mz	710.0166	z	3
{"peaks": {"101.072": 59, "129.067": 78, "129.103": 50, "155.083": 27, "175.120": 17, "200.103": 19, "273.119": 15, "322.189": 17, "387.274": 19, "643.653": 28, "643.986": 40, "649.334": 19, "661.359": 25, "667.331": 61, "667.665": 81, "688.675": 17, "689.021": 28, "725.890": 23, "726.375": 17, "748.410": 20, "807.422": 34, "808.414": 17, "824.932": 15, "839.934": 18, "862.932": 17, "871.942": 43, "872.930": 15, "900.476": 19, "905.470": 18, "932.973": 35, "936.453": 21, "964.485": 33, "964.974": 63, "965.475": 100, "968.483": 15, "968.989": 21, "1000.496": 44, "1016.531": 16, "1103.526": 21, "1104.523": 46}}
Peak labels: 101.072 [a2], 129.067 [b2], 175.120 [y1], 200.103 [b3], 387.274 [y3], 643.653 [y16^3], 643.986 [y16^3 iso1], 649.334 [y5], 661.359 [y11^2], 667.331 [y17^3], 667.665 [y17^3 iso1], 725.890 [y12^2], 748.410 [y6], 807.422 [y13^2], 862.932 [y14-H2O^2], 871.942 [y14^2], 932.973 [y16-CH4SO^2], 936.453 [y15^2], 964.485 [y8], 964.974 [y16^2], 965.475 [y16^2 iso1], 1000.496 [y17^2]
Candidates:
1) GAAGEEYEKTKSEVM[+15.9949]DVLR (99%)
Modified residues: oxidation on M15
Molecular formula: C89H146N24O34S
Calculated mass: 2127.0154 Da
Precursor error: +5.9 ppm
Explained intensity: 69%
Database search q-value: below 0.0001
Measured neutral mass: 2127.028 Da
Order not fixed by the main ion series: G1-A2, K9-K11, S12-E13, M15-D16, V17-L18

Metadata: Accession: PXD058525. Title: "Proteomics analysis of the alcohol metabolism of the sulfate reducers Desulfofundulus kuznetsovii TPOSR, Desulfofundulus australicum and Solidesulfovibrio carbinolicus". Recorded for this sample: material: cells; genotype: wild type; treatment: electron donor: ethanol; dose: 20 mM; medium: sulfate basal medium with cobalt and vitamin B12; time: mid-exponential phase. Enzyme used for proteolysis: trypsin. Acquired on Orbitrap Exploris 480 with HCD.